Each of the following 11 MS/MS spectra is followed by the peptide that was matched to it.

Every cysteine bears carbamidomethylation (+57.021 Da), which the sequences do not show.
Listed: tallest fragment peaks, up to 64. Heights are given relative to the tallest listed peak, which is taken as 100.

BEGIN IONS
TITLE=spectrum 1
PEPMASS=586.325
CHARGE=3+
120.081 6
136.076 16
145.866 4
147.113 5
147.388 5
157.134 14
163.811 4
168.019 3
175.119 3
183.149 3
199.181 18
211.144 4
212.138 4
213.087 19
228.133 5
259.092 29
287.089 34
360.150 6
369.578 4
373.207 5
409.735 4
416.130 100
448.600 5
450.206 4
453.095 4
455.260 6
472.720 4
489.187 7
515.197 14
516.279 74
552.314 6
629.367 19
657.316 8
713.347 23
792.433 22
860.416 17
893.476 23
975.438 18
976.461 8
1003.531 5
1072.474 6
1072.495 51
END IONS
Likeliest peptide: LLNNPLAQTYLPNSAK (90%)
Assignments: 516.28: y5; 893.48: y8; 792.43: y7; 629.37: y6; 199.18: a2; 136.08: Y immonium; 455.26: b4; 552.31: b5; 1003.53: y9-18; 147.11: y1

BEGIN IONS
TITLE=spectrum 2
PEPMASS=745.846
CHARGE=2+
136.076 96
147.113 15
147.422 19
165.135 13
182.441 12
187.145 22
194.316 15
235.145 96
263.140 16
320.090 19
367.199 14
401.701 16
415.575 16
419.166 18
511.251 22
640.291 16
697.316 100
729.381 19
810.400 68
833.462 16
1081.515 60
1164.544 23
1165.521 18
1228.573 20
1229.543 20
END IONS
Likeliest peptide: YVM[Oxidation]GDVLGEGSYGK (99%)
Assignments: 697.32: y7; 136.08: Y immonium; 235.15: a2; 810.40: y8; 1081.52: y11; 511.25: y5; 320.09: int(M[Oxidation]GD); 640.29: y6; 263.14: b2; 147.11: y1; 367.20: y3

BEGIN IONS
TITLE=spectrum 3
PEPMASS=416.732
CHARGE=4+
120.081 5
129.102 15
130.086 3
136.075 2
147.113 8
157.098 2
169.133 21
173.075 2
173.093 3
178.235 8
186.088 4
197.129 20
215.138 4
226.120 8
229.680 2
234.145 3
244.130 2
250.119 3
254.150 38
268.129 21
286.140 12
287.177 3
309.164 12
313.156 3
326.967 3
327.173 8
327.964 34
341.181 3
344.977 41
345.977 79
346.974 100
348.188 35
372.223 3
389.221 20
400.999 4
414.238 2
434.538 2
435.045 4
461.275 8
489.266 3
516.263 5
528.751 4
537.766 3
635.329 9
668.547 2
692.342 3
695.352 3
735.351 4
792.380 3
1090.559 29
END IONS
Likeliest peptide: NALHMRPGVNIIGGSK (90%)
Assignments: 348.19: y4; 1090.56: b10; 129.10: y1-18; 147.11: y1; 461.28: y5; 186.09: b2; 130.09: y1-17; 234.15: y2; 414.24: y9-17^2

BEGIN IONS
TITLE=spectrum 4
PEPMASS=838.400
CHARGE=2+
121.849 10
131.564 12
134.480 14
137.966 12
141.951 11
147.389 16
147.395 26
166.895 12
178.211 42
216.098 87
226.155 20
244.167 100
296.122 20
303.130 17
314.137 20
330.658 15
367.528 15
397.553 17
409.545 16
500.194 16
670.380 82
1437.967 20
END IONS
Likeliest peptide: SQSTTNNSWPESIPK (90%)
Assignments: 244.17: y2; 216.10: b2; 670.38: y6; 314.14: int(PES); 226.16: y2-18; 296.12: int(PES-18); 303.13: b3

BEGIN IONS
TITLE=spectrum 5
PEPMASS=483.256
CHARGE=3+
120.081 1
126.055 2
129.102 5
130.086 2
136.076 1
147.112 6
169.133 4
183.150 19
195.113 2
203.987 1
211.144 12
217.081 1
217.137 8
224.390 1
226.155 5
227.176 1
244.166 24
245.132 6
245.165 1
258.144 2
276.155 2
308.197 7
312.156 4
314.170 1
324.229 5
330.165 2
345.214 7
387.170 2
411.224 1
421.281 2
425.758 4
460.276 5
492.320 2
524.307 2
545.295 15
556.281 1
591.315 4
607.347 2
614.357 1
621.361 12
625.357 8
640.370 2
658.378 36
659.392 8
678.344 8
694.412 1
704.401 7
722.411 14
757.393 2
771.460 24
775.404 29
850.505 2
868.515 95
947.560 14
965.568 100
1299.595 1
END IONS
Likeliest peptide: LMLSEVPSMAIEK (90%)
Assignments: 775.40: y7; 678.34: y6; 217.14: a2; 245.13: b2; 147.11: y1; 129.10: y1-18; 460.28: y4; 591.32: y5; 757.39: y7-18; 276.16: y2; 130.09: y1-17; 258.14: y2-18; 556.28: b5-18

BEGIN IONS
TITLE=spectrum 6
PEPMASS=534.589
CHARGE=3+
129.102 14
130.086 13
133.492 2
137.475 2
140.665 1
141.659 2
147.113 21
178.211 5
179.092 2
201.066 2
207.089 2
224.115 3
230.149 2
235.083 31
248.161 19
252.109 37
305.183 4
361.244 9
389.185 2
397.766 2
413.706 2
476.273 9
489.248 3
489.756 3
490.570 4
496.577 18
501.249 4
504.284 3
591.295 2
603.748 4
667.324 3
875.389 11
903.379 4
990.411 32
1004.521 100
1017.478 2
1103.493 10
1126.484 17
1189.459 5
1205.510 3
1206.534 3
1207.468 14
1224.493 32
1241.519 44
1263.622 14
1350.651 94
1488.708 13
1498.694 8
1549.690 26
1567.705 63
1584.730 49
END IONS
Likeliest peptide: NHSSSDRNIDDLTK (99%)
Assignments: 1350.65: y12; 1241.52: b11; 252.11: b2; 1224.49: b11-17; 235.08: b2-17; 147.11: y1; 248.16: y2; 496.58: y13^3; 1126.48: b10; 129.10: y1-18; 1263.62: y11; 130.09: y1-17; 361.24: y3; 476.27: y4; 224.12: a2; 667.32: y12-17^2; 591.30: y5; 230.15: y2-18

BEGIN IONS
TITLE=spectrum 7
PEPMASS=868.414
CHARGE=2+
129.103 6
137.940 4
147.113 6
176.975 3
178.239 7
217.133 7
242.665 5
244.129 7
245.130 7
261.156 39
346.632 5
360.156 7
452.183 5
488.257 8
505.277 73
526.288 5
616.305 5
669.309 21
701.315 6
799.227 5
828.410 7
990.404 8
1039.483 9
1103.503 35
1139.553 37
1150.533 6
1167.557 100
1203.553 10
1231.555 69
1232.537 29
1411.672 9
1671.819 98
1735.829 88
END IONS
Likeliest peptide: RPNWDSM[Oxidation]SLQPFNK (90%)
Assignments: 1167.56: b10-64; 1735.83: parent; 505.28: y4; 1231.56: b10; 261.16: y2; 1103.50: b9; 669.31: b5; 1203.55: a10; 1411.67: b12-64; 488.26: y4-17; 990.40: b8; 244.13: y2-17; 129.10: y1-18; 147.11: y1; 616.31: y5-17

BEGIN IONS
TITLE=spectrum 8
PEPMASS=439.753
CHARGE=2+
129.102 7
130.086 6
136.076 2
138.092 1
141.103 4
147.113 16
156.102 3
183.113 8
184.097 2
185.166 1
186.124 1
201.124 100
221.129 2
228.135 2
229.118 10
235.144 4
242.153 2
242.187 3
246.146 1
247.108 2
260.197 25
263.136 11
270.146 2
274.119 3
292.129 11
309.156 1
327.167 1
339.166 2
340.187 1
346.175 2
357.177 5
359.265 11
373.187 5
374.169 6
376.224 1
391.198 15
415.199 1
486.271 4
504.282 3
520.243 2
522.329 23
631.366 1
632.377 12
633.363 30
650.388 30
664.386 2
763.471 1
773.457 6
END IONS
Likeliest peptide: DLQYVLK (99%)
Assignments: 201.12: a2; 650.39: y5; 633.36: y5-17; 260.20: y2; 522.33: y4; 147.11: y1; 391.20: int(QYV); 292.13: int(QY); 359.27: y3; 229.12: b2; 129.10: y1-18; 130.09: y1-17; 357.18: b3; 242.19: y2-18; 504.28: int(LQYV); 520.24: b4; 136.08: Y immonium; 339.17: b3-18; 376.22: int(YVL); 763.47: y6

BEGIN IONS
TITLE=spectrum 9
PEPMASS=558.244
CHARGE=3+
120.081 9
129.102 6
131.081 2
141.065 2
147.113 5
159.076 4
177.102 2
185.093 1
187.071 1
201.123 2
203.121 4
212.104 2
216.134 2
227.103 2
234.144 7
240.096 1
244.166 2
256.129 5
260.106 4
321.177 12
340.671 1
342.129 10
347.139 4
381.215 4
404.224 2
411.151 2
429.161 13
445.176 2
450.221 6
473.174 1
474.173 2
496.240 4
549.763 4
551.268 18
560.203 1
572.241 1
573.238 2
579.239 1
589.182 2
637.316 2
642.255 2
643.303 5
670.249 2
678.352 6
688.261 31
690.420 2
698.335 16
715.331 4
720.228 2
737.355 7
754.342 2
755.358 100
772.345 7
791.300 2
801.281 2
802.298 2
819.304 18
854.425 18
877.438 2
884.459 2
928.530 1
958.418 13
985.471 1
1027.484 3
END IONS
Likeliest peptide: VCSPEDMVGFTESSK (99%)
Assignments: 755.36: y7; 688.26: b6; 854.43: y8; 551.27: y5; 819.30: b7; 698.34: y6; 429.16: int(SPED); 321.18: y3; 342.13: int(PED); 120.08: F immonium; 234.14: y2; 450.22: y4; 129.10: y1-18; 147.11: y1; 260.11: b2; 347.14: b3; 573.24: b5; 227.10: int(PE); 670.25: b6-18; 216.13: y2-18; 572.24: int(PEDMV); 473.17: int(PEDM); 985.47: y9; 185.09: int(SP)

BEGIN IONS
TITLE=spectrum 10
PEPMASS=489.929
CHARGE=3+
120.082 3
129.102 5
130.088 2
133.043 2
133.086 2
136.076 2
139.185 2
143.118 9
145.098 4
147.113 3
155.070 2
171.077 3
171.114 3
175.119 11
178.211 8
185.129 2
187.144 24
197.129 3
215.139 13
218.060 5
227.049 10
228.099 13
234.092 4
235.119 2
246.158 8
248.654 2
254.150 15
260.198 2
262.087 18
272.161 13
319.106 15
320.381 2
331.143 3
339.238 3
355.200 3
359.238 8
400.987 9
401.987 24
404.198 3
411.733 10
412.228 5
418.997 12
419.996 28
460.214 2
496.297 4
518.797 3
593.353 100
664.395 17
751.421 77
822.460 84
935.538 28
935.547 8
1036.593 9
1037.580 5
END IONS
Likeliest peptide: TCGLTLASAPHLAR (99%)
Assignments: 593.35: y5; 822.46: y8; 751.42: y7; 935.54: y9; 187.14: int(LT-28); 262.09: b2; 664.40: y6; 319.11: b3; 254.15: int(GLT-18); 272.16: int(GLT); 215.14: int(LT); 175.12: y1; 411.73: y8^2; 1036.59: y10; 143.12: int(GL-28); 359.24: y3; 246.16: y2; 218.06: int(CG); 234.09: a2; 496.30: y4; 518.80: y10^2; 197.13: int(LT-18); 171.11: int(GL); 331.14: int(CGL); 248.65: y4^2; 235.12: int(PH); 133.04: C(cam) immonium; 185.13: int(LA)

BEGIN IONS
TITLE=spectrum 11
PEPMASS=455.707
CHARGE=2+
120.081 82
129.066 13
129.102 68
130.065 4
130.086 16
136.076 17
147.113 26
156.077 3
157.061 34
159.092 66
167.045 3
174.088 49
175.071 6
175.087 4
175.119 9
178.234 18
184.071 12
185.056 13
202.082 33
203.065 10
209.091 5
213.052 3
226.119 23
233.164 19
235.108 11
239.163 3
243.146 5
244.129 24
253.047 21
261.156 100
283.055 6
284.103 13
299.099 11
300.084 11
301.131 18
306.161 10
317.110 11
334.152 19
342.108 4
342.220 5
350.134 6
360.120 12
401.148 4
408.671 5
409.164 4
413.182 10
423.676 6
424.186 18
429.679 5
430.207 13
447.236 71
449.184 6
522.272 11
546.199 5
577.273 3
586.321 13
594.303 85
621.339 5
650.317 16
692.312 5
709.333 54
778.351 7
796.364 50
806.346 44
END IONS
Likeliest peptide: NSDFWNK (99%)
Assignments: 261.16: y2; 594.30: y4; 120.08: F immonium; 447.24: y3; 129.10: y1-18; 159.09: W immonium; 709.33: y5; 796.36: y6; 174.09: a2; 202.08: b2; 147.11: y1; 244.13: y2-17; 301.13: int(WN); 130.09: y1-17; 185.06: b2-17; 430.21: y3-17; 184.07: b2-18; 317.11: b3; 299.10: b3-18; 300.08: b3-17; 203.07: int(SD); 778.35: y6-18; 350.13: int(SDF); 449.18: int(DFW); 175.07: int(SD-28); 692.31: y5-17; 243.15: y2-18; 577.27: y4-17

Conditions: Species listed for the study: Spodoptera frugiperda and Trichoplusia ni. The enzyme used for digestion was trypsin. Processing: isotope clusters collapsed and converted to charge 1; other peaks left as measured.